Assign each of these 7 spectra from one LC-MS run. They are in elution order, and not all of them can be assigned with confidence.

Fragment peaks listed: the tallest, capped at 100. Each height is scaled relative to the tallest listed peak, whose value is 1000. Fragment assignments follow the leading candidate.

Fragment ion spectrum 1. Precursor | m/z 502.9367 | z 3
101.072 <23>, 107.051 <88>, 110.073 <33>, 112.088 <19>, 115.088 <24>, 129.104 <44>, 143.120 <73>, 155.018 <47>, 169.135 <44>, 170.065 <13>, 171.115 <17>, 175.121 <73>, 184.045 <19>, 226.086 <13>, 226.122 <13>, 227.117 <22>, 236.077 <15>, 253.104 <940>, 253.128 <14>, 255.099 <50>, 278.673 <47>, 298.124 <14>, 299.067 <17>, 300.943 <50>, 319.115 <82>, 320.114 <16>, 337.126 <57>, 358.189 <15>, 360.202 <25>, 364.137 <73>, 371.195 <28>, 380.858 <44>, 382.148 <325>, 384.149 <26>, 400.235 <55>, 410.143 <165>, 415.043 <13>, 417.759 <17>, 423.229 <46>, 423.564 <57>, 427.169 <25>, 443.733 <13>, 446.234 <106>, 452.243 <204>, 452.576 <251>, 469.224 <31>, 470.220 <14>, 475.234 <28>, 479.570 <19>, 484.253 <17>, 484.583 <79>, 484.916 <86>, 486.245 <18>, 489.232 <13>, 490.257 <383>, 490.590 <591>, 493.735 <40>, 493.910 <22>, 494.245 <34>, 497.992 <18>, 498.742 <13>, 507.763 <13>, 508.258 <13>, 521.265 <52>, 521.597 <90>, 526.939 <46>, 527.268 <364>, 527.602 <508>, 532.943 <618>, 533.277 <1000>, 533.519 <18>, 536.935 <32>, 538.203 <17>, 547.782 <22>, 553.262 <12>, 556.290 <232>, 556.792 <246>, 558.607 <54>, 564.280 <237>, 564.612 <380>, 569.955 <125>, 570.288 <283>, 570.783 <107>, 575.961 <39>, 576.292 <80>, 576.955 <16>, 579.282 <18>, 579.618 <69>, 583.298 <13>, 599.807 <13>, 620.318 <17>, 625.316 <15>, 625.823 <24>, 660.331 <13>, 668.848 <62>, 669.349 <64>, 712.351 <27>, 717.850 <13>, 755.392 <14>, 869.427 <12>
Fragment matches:
175.121	y1 +R
360.202	y3 +NA
475.234	y4 +N[Deamidated]
570.783	y10^2
620.318	y11^2 +V
668.848	y12^2 +P
446.234	y12^3
171.115	b2 +GL
493.735	y9-NH3^2
660.331	y12-NH3^2
443.733	b9-H2O^2
143.120	a2
101.072	immonium Q
110.073	immonium H
112.088	immonium R-NH3
669.349	y12^2 iso1
Candidates:
#1 GLPVHGQNTKN[Deamidated]NAR | doubtful, 25%

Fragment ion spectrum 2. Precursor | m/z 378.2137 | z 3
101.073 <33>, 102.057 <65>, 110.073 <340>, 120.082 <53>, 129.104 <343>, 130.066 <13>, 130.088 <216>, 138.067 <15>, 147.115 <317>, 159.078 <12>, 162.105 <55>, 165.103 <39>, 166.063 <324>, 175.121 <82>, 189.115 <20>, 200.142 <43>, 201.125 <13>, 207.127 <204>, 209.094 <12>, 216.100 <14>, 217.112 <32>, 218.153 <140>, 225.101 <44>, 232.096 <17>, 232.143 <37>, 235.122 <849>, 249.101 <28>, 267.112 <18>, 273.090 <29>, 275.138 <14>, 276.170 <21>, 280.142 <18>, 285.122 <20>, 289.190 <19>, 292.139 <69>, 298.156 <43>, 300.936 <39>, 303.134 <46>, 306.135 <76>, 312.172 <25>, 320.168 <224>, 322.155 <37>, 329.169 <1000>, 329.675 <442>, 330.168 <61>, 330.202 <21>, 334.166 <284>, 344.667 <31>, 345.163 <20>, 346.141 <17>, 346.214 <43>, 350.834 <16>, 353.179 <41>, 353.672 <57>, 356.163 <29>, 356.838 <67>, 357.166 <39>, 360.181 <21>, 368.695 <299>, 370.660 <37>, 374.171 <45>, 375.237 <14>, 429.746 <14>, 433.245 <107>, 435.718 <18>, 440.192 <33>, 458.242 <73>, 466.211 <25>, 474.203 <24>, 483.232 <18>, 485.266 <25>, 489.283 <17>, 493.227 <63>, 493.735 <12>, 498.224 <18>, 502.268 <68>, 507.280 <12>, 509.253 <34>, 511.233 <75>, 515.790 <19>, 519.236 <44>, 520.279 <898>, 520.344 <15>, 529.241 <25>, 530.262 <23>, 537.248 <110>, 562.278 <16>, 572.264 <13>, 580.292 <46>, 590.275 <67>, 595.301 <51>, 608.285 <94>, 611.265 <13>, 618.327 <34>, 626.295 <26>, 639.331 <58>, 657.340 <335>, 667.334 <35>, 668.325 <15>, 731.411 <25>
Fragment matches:
175.121	y1 +R
276.170	y2 +T
375.237	y3 +V
489.283	y4 +N
618.327	y5 +E
731.411	y6 +I
515.790	y9^2 +GNK
159.078	b2 +TG
507.280	y9-NH3^2
102.057	immonium E
Candidates:
#1 TGNKIENVTR with an M+1 precursor | fairly confident, 90%

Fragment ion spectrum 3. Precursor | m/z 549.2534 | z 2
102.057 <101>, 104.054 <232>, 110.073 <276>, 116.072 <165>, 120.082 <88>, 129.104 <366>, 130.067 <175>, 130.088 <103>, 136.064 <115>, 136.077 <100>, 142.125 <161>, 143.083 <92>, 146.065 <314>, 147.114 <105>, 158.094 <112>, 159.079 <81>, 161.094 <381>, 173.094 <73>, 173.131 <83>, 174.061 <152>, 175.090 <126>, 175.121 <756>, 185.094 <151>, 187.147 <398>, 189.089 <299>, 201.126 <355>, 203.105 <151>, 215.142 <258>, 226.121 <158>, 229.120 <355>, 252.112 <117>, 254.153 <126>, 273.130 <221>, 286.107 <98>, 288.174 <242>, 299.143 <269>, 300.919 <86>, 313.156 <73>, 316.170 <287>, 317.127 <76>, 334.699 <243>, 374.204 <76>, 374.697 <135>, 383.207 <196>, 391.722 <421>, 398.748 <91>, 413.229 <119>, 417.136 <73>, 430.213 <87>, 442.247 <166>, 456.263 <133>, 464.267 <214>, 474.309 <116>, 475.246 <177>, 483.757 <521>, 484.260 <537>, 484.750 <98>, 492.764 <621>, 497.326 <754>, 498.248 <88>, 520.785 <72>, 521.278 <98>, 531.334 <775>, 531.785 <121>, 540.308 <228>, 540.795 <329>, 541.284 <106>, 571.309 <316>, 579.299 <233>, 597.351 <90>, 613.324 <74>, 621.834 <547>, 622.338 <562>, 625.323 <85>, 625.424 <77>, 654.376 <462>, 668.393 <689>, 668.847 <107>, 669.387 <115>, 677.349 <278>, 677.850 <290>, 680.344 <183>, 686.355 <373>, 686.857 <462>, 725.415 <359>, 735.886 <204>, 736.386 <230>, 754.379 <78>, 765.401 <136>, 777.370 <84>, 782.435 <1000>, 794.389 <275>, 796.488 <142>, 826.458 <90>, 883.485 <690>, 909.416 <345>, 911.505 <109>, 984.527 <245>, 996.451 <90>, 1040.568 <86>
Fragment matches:
175.121	y1 +R
464.267	y4 +AFA
579.299	y5 +D
680.344	y6 +T
794.389	y7 +N
909.416	y8 +D
996.451	y9 +S
189.089	b2 +TS
158.094	y1-NH3
777.370	y7-NH3
286.107	b3-H2O
161.094	a2
120.082	immonium F
Candidates:
#1 TSDNTDAFAR | fairly confident, 90%

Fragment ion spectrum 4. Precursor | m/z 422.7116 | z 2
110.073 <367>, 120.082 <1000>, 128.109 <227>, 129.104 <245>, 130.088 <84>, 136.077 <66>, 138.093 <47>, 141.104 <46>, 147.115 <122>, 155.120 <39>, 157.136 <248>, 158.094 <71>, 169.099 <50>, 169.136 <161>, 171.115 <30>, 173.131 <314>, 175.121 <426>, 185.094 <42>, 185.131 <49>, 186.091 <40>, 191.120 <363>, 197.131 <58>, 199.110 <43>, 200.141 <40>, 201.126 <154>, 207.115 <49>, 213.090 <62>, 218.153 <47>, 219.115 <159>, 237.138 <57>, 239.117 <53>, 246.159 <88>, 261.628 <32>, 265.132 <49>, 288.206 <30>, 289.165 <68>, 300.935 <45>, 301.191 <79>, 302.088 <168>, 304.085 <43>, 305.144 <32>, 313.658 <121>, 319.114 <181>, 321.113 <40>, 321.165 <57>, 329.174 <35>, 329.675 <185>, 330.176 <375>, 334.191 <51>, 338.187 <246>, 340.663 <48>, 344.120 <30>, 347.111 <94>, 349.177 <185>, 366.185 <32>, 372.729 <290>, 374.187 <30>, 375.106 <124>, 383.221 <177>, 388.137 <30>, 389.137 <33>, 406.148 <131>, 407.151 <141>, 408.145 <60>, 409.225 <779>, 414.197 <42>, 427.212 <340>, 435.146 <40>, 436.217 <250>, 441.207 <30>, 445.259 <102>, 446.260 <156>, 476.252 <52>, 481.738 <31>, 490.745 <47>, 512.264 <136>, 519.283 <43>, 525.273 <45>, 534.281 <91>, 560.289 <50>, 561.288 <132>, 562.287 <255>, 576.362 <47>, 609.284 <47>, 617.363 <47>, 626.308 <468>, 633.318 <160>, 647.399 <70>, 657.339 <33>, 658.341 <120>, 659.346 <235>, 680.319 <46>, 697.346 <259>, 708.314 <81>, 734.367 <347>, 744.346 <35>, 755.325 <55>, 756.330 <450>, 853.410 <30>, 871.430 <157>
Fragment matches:
175.121	y1 +R
246.159	y2 +A
383.221	y3 +H
512.264	y4 +E
626.308	y5 +N
313.658	y5^2
697.346	y6 +A
349.177	y6^2
219.115	b2 +FA
158.094	y1-NH3
609.284	y5-NH3
305.144	y5-NH3^2
680.319	y6-NH3
340.663	y6-NH3^2
191.120	a2
414.197	parent-NH3^2
110.073	immonium H
120.082	immonium F
Candidates:
#1 FANEHAR | confident, 99%

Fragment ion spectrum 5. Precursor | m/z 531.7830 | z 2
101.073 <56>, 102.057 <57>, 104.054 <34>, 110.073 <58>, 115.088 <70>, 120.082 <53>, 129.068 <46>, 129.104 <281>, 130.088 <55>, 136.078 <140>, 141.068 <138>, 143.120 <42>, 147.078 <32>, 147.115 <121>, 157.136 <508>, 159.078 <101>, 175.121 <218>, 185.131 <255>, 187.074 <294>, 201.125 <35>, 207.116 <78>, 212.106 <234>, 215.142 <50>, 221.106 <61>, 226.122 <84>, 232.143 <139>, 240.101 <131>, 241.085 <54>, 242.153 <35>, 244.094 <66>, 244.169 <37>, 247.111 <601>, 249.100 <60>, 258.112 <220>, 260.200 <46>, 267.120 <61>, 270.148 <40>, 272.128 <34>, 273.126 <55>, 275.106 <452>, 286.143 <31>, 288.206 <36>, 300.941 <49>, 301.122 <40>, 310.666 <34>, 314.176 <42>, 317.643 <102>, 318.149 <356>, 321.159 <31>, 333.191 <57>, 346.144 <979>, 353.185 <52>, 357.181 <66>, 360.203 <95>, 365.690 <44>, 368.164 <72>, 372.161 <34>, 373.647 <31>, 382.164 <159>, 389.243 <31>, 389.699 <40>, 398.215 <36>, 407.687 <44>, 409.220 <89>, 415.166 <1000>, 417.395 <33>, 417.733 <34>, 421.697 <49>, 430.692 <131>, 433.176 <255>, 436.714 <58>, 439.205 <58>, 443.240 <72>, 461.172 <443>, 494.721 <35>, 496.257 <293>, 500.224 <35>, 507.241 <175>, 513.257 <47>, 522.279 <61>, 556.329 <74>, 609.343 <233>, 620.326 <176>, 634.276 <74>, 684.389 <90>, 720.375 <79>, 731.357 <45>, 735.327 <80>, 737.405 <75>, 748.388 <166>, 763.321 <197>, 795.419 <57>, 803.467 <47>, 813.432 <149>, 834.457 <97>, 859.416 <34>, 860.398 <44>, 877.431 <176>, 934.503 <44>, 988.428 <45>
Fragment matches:
175.121	y1 +R
232.143	y2 +G
360.203	y3 +Q
507.241	y4 +M[Oxidation]
620.326	y5 +L
310.666	y5^2
748.388	y6 +Q
877.431	y7 +E
185.131	b2 +AL
314.176	b3 +E
443.240	y4-CH4SO
556.329	y5-CH4SO
684.389	y6-CH4SO
731.357	y6-NH3
813.432	y7-CH4SO
859.416	y7-H2O
860.398	y7-NH3
157.136	a2
522.279	parent-H2O^2
101.073	immonium Q
102.057	immonium E
104.054	immonium M
Candidates:
#1 ALEQLM[Oxidation]QGR with an M+1 precursor | confident, 99%

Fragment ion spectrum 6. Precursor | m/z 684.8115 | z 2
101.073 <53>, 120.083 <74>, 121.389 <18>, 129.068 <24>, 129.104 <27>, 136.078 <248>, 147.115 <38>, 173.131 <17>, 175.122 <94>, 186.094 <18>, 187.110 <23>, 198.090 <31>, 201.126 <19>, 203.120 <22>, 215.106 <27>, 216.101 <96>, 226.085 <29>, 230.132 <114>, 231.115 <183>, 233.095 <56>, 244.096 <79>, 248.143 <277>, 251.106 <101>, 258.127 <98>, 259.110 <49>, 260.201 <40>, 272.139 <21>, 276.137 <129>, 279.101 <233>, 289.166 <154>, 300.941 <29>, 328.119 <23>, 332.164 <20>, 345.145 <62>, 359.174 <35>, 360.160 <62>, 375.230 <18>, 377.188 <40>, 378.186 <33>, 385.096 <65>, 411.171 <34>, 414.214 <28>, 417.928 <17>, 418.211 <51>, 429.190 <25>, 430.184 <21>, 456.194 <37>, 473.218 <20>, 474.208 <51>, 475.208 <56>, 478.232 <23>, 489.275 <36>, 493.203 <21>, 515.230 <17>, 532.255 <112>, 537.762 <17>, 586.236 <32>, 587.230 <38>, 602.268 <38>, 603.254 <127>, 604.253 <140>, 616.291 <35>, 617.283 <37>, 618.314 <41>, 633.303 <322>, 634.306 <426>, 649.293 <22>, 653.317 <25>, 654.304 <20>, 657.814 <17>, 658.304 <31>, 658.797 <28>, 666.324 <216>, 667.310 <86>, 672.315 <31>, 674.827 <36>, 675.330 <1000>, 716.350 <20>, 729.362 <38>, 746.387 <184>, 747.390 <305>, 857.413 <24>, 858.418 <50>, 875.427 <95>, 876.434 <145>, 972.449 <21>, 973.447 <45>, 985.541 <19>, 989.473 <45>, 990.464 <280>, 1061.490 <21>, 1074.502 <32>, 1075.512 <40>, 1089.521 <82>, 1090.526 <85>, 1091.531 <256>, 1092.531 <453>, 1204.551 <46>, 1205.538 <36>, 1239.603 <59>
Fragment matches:
147.115	y1 +K
260.201	y2 +L
375.230	y3 +D
489.275	y4 +N
618.314	y5 +E
746.387	y6 +Q
875.427	y7 +E
990.464	y8 +D
1089.521	y9 +V
1204.551	y10 +D
279.101	b2 +YD
493.203	b4 +VD
129.104	y1-H2O
729.362	y6-NH3
857.413	y7-H2O
972.449	y8-H2O
360.160	b3-H2O
251.106	a2
101.073	immonium Q
136.078	immonium Y
747.390	y6 iso1
858.418	y7-H2O iso1
876.434	y7 iso1
973.447	y8-H2O iso1
1090.526	y9 iso1
Candidates:
#1 YDVDEQENDLK with an M+1 precursor | fairly confident, 90%

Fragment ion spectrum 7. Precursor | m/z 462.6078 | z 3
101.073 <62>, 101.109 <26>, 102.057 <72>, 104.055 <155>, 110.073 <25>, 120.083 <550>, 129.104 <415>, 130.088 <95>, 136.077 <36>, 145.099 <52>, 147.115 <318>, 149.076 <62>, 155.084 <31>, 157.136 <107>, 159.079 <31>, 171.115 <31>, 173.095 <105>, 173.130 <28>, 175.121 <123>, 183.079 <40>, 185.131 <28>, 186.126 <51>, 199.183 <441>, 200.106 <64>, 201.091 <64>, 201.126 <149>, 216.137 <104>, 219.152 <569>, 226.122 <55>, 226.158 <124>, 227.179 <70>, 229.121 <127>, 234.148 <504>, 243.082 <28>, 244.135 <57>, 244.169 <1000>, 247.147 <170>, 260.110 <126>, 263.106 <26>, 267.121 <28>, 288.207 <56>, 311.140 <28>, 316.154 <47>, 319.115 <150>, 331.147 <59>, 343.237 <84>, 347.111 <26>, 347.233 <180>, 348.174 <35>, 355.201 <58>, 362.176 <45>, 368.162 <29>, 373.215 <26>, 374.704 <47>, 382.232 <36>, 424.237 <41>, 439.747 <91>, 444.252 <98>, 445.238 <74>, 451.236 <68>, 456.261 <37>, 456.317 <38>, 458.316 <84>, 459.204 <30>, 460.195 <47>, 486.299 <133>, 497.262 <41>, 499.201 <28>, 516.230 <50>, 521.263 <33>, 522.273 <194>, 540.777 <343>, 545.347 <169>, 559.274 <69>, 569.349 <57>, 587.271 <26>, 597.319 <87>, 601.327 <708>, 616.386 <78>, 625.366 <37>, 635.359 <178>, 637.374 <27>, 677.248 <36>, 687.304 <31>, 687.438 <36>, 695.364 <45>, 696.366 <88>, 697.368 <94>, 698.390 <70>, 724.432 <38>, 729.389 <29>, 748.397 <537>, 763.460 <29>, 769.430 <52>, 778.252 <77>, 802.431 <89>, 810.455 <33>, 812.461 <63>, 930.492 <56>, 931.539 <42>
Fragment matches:
175.121	y1 +R
288.207	y2 +I
458.316	y4 +GL
545.347	y5 +S
616.386	y6 +A
456.261	b5
569.349	b6 +L
698.390	b7 +E
769.430	b8 +A
101.109	a1
101.073	immonium Q
102.057	immonium E
Candidates:
#1 KAQAGLEAASGLIR with an M+1 precursor | fairly confident, 85%

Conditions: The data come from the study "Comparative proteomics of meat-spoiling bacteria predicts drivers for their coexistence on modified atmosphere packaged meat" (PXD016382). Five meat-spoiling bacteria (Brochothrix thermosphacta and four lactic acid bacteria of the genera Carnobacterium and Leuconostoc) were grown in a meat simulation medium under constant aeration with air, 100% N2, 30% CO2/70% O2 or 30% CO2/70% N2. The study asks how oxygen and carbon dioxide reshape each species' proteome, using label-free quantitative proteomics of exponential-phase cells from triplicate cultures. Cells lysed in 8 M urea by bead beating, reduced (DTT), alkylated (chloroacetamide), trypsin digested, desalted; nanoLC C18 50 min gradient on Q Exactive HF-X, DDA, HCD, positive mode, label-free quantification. Proteolysis: trypsin. The spectra come from Q Exactive HF-X, and fragmentation was by HCD.